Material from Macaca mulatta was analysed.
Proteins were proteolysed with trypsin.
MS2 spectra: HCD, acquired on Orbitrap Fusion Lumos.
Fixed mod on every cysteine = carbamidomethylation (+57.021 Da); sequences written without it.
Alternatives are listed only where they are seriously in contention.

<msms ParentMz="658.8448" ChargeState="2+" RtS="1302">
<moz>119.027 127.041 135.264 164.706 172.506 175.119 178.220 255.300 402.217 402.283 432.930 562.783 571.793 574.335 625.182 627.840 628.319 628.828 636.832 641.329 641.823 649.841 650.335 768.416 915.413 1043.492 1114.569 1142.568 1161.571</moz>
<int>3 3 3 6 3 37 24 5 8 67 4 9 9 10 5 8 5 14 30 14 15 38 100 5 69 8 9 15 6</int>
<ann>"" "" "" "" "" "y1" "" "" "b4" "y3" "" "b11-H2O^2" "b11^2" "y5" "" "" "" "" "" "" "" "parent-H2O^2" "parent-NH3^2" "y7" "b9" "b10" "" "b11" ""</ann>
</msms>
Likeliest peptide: TGSRFGHGDKVR
How sure: secure, 99%
Mods: none | Calculated mass: 1315.6745 Da | Explained intensity: 70% | Bond coverage: 6 of 11 | Neutral mass: 1315.675 Da